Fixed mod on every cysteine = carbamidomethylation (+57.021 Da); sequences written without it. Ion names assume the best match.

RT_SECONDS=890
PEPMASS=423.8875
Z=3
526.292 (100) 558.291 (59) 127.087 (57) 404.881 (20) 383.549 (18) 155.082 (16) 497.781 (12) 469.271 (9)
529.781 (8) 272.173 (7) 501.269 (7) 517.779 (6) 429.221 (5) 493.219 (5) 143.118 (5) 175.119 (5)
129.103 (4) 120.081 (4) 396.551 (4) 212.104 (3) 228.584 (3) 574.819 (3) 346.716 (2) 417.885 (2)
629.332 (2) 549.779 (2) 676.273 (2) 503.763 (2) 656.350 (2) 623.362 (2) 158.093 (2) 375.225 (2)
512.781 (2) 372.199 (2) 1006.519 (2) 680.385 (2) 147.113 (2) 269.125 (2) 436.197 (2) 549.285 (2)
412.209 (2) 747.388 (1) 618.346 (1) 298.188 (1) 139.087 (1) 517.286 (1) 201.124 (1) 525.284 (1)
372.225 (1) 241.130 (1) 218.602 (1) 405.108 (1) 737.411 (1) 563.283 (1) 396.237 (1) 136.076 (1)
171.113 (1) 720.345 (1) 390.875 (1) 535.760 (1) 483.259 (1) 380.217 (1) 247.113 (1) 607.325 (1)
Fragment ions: y1 at 175.119, y4 at 436.197, y4++ at 218.602, y5 at 493.219, y5++ at 247.113, y8 at 720.345, y10++ at 501.269, y11++ at 529.781, y12++ at 558.291, y13+++ at 404.881, b2 at 155.082, b3 at 212.104, b4 at 269.125, y1-NH3 at 158.093, y4-CH4SO at 372.199, y5-CH4SO at 429.221, y8-CH4SO at 656.350, y10-CH4SO++ at 469.271, y11-CH4SO++ at 497.781, y12-CH4SO++ at 526.292, y12-NH3++ at 549.779, b9-H2O++ at 380.217, a2 at 127.087, a4 at 241.130, precursor-H2O+++ at 417.885, internal GL-CO at 143.118, internal GL at 171.113, internal GGPR[Dimethyl] at 396.237
Suggested sequence: GPGGPR[Dimethyl]GGLGGGM[Oxidation]R
Match confidence: fairly confident, 85%
Next best: none in contention
Chemical formula: C51H88N20O16S | Calculated monoisotopic mass: 1268.6408 Da | Precursor error: -0.1 ppm | Bonds covered: 8 of 13 | Organism: Homo sapiens | Precursor neutral mass: 1268.641 Da | Stretches of unproven order: P5-R6, G7-L9, G11-M13

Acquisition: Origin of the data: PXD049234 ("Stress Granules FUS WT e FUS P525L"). The biological material was derived from Homo sapiens. Experimental condition: material: stress granule immunoprecipitate; genotype: FUS P525L; treatment: anti-GFP pull-down (GFP-G3BP1); stress: sodium arsenite 0.5 mM. The digest was prepared with trypsin. The mass spectrometer used was Orbitrap Exploris 480, with HCD as the fragmentation method.